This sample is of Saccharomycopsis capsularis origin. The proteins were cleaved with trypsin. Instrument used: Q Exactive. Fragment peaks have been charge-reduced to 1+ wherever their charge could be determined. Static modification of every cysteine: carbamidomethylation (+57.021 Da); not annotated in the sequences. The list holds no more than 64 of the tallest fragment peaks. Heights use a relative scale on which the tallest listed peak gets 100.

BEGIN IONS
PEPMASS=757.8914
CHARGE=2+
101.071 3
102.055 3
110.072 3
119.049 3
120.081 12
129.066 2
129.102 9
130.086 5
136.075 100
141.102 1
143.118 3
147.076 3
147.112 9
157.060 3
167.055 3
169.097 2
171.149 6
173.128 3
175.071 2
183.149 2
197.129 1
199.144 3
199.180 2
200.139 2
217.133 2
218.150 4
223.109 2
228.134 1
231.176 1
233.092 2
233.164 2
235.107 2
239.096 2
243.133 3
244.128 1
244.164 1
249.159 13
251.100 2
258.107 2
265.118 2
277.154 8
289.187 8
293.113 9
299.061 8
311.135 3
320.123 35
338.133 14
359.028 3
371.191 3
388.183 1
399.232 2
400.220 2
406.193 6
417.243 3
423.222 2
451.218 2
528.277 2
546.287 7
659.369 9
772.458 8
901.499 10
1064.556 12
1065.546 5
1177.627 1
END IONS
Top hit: SSYLYEIIEQAAK (prob. 99%)
Elemental formula: C69H107N15O23
Theoretical neutral mass: 1513.7664 Da
Share of listed intensity explained: 80%
Bond coverage: 11 of 12
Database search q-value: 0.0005
Precursor neutral mass: 1513.768 Da
Residues whose order the peaks leave open: none
Ions assigned: Q immonium 101.071, E immonium 102.055, y1-H2O 129.102, y1-NH3 130.086, Y immonium 136.075, a2 147.076, y1 147.112, b2-H2O 157.060, b2 175.071, y2-H2O 200.139, y2 218.150, int SY-CO 223.109, int SY-H2O 233.092, int EI 243.133, int YL-CO 249.159, int SY 251.100, int EQ 258.107, int YE-CO 265.118, int YL 277.154, y3 289.187, int YE 293.113, b3-H2O 320.123, b3 338.133, int IEQ 371.191, int LYE-H2O 388.183, y4-H2O 399.232, y4-NH3 400.220, int LYE 406.193, y4 417.243, a4 423.222, b4 451.218, y5-H2O 528.277, y5 546.287, y6 659.369, y7 772.458, y8 901.499, y9 1064.556, y10 1177.627